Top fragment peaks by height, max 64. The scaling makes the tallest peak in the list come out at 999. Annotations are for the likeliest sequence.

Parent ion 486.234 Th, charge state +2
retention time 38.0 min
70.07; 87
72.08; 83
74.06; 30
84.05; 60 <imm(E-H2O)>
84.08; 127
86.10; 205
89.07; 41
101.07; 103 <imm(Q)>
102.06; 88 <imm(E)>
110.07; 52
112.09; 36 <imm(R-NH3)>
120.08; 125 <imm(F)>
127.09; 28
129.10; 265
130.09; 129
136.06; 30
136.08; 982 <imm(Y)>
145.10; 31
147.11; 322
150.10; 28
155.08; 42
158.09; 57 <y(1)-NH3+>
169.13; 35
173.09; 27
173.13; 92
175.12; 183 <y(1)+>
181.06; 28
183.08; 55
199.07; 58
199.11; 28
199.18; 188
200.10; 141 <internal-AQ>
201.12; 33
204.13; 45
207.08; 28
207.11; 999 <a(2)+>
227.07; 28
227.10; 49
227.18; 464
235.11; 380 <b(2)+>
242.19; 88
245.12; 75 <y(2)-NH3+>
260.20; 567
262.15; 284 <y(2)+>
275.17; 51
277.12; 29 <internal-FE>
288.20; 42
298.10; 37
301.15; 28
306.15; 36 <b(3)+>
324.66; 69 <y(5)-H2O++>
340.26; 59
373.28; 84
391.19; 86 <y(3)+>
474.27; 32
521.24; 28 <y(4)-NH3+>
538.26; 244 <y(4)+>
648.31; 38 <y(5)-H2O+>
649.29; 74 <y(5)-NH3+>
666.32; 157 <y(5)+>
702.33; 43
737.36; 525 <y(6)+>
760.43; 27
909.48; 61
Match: AYAQFESR (prob. 0.99)
Modified residues: none
Formula: C43H62N12O14
Calculated monoisotopic mass: 970.4508 Da
Matched intensity: 56%
Bonds covered: 6 of 7
Observed mass: 970.453 Da
Order not shown by the fragments: A1-Y2

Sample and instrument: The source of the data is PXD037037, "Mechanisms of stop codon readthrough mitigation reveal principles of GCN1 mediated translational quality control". Species listed for the study: Caenorhabditis elegans and Homo sapiens. Digest: trypsin. These are HCD spectra acquired on Q Exactive HF.